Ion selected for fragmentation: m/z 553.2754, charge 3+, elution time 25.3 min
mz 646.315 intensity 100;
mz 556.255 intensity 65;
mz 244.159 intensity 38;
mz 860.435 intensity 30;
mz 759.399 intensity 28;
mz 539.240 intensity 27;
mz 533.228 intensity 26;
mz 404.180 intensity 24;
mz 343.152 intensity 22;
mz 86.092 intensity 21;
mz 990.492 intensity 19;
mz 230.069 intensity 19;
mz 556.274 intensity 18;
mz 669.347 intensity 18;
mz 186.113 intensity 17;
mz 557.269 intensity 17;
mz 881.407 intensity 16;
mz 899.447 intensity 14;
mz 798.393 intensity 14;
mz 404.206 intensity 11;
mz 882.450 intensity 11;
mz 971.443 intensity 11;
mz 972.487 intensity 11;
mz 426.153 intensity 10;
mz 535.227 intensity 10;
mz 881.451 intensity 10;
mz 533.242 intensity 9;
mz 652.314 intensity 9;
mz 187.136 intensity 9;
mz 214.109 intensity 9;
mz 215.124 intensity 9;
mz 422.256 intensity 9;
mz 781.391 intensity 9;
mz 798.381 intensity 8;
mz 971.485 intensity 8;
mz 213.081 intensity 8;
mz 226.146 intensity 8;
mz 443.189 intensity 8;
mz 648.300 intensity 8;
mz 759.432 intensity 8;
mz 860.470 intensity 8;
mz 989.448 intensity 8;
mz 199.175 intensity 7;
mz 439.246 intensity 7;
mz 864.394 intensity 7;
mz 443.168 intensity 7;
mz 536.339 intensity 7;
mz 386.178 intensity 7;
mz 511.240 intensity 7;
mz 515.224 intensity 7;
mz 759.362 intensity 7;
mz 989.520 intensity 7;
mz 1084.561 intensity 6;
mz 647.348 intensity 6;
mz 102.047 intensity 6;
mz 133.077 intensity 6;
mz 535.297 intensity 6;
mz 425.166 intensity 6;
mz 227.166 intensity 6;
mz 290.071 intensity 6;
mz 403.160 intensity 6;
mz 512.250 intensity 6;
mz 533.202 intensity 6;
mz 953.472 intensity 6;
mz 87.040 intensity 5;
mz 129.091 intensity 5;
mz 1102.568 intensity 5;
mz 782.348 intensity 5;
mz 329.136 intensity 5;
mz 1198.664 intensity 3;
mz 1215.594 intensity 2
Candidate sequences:
* (cam)-GVDNLLETLLEC(cam)PK: 65%
* other: 35%
Observed mass: 1656.804 Da
Labelled peaks: 403.160 = int(LEC(cam)), 443.189 = b4, 515.224 = y4-18, 533.242 = y4, 539.240 = b5-17, 556.274 = b5, 646.315 = y5, 669.347 = b6, 759.399 = y6, 798.393 = b7, 860.470 = y7, 881.451 = b8-18, 882.450 = b8-18 M+1, 899.447 = b8, 971.485 = y8-18, 972.487 = y8-17, 1084.561 = y9-18, 1102.568 = y9

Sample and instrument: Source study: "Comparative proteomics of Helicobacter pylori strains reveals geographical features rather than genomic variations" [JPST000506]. Experimental condition: organism: Helicobacter pylori. Protein cleavage by trypsin.